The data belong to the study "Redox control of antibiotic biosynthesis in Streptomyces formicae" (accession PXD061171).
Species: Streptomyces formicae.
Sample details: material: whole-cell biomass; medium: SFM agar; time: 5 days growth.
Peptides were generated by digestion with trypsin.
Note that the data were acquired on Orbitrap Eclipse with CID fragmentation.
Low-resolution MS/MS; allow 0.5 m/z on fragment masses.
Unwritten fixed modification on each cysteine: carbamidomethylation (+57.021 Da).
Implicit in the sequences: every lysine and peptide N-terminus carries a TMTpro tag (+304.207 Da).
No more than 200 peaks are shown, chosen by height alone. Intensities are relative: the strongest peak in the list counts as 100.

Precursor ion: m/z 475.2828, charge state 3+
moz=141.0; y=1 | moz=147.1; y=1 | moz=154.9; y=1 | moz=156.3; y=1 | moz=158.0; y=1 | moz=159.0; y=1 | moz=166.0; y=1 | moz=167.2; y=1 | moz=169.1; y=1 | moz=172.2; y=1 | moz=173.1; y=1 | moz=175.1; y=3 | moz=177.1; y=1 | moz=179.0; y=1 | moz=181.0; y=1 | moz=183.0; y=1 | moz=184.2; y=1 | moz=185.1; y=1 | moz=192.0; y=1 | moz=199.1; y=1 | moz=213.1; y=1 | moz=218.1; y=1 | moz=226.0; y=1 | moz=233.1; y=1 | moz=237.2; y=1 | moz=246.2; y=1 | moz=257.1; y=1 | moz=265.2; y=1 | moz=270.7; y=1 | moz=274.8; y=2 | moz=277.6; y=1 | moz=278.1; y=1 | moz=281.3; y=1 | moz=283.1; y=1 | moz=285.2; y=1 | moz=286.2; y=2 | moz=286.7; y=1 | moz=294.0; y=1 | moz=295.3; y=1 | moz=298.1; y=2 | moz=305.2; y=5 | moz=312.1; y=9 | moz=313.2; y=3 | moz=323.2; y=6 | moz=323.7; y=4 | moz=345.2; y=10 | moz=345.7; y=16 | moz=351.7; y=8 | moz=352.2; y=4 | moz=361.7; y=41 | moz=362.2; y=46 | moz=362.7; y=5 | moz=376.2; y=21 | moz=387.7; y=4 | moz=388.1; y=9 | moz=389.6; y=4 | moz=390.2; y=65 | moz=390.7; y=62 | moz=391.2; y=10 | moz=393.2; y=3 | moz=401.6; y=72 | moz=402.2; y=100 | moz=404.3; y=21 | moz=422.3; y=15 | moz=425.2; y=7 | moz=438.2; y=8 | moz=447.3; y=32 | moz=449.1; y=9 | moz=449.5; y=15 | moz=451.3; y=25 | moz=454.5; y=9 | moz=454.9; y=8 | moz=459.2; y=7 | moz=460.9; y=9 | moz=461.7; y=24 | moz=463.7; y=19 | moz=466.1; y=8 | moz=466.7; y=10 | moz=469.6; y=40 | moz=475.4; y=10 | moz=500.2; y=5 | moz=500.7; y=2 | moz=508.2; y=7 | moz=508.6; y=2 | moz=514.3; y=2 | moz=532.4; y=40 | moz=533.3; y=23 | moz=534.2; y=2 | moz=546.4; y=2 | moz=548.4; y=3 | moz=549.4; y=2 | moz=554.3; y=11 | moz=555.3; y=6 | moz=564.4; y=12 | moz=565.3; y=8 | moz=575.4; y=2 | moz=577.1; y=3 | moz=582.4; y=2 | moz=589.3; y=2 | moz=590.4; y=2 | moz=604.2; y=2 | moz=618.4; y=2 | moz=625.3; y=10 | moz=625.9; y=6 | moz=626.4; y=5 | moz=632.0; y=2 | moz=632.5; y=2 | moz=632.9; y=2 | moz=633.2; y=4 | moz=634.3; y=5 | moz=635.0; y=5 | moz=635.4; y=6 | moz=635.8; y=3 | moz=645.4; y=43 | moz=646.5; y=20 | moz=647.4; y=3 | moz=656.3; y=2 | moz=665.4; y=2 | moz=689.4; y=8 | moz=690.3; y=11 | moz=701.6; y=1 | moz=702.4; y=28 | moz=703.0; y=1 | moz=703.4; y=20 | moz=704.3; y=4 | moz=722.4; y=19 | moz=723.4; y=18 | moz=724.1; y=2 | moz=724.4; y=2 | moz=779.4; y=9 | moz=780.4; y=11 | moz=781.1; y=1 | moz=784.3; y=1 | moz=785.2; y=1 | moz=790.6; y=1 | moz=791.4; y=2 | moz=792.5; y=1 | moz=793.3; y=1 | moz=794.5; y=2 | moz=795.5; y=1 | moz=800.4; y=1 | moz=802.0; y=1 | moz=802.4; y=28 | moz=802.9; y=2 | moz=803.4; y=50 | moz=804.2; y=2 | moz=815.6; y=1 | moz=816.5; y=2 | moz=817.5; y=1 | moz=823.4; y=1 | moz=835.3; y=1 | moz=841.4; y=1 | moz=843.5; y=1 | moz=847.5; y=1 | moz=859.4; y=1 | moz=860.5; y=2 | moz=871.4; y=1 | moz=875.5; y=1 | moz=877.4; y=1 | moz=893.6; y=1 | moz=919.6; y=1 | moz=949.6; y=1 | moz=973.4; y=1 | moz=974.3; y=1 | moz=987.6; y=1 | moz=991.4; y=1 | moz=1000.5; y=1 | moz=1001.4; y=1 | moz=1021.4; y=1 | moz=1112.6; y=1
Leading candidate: VAGIGPAELHR
Estimated confidence: confident, 99%
Mass error: -0.2 ppm
Explained intensity: 34%
Bond coverage: 9 of 10
From protein: Putative DNA polymerase III epsilon subunit (KY5_6315, A0A291QIQ6)
Residues the ladder does not order: A2-G3
Peaks accounted for: 175.1 y1, 312.1 y2, 351.7 b5++, 362.2 y6++, 376.2 a1, 390.2 y7++, 404.3 b1, 425.2 y3, 447.3 a2, 466.7 y9-NH3++ or y9-H2O++, 469.6 parent-H2O+++, 514.3 b3-H2O, 532.4 b3, 554.3 y4, 625.3 y5, 645.4 b4, 646.5 b4 iso1, 702.4 b5, 722.4 y6, 779.4 y7